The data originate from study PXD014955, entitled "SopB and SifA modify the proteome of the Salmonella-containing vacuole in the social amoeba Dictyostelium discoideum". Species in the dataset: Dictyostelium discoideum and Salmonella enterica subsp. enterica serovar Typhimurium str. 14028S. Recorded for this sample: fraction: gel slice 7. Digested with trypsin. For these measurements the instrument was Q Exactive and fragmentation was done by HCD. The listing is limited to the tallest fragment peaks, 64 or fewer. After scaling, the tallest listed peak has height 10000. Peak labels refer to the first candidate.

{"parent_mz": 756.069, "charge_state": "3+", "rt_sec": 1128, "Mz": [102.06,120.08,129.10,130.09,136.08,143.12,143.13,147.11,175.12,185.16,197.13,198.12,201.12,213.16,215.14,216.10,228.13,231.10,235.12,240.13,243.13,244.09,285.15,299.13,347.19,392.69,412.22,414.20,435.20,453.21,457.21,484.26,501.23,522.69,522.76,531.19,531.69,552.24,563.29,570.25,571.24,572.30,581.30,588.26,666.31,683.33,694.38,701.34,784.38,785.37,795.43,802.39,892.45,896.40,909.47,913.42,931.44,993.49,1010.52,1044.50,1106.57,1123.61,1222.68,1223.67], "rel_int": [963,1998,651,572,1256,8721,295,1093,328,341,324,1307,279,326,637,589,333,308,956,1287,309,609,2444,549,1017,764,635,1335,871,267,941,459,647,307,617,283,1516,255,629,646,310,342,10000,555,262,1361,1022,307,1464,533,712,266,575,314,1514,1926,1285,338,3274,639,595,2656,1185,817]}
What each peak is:
ion	m/z
y1	147.11
y3	347.19
y4	484.26
y5	581.30
y6	694.38
y7	795.43
y8	909.47
y9	1010.52
y10	1123.61
y11	1222.68
b2	285.15
b3	414.20
b4	501.23
b5	588.26
b6	701.34
b7	802.39
b8	931.44
b9	1044.50
y1-H2O	129.10
y1-NH3	130.09
y5-H2O	563.29
y8-NH3	892.45
y9-NH3	993.49
y10-NH3	1106.57
b5-H2O	570.25
b5-NH3	571.24
b6-H2O	683.33
b7-H2O	784.38
b7-NH3	785.37
b8-H2O	913.42
a1	143.12
int. LV-CO	185.16
int. LT-H2O	197.13
int. SL	201.12
int. LV	213.16
int. LT	215.14
int. TN	216.10
int. TE	231.10
int. PH	235.12
int. EL	243.13
int. NE	244.09
int. PHAE	435.20
imm(E)	102.06
Candidates:
  (cam)-LNESSLTELVITNTIPHAEK [70%]
  anything else [30%]